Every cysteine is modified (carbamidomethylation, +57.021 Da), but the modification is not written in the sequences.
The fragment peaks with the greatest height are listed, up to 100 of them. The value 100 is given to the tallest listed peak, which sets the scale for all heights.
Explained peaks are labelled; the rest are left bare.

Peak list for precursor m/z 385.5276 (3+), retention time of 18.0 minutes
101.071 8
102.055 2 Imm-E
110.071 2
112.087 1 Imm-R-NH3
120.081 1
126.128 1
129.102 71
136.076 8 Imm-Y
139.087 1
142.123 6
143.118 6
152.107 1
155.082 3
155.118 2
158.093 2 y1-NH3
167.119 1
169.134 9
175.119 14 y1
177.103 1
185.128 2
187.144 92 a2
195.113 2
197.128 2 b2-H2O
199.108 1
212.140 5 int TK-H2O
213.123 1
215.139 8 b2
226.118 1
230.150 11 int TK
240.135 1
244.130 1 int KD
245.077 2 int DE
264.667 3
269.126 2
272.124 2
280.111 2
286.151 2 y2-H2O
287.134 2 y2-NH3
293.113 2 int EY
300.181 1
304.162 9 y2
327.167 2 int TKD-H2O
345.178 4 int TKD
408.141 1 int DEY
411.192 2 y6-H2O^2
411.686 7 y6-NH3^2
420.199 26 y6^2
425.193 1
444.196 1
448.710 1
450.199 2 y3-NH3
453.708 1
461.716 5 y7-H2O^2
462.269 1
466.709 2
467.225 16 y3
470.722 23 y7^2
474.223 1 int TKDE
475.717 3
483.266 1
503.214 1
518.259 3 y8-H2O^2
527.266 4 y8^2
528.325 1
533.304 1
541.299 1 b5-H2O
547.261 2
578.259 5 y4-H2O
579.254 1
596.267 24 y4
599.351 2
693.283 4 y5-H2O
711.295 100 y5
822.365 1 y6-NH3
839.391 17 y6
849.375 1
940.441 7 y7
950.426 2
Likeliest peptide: TLTKDEYER
Chance of being right: 0.99
Mods: none
Formula: C49H79N13O19
Monoisotopic mass: 1153.5615 Da
Intensity explained: 73%
Bonds covered: 8 of 8
Observed mass: 1153.561 Da
Cleavage: one end was not made by the enzyme
Residues the ladder does not order: none

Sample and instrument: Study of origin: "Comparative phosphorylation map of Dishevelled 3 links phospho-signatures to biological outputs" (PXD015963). Organism(s): Homo sapiens. Experimental condition: strain: HEK293T; material: cells, anti-FLAG immunoprecipitate (DVL3 gel band); genotype: FLAG-DVL3 overexpression; treatment: Aurora A co-expression; extract: unenriched digest. The proteins were cleaved with trypsin. MS instrument: LTQ Orbitrap Elite | fragmentation: HCD.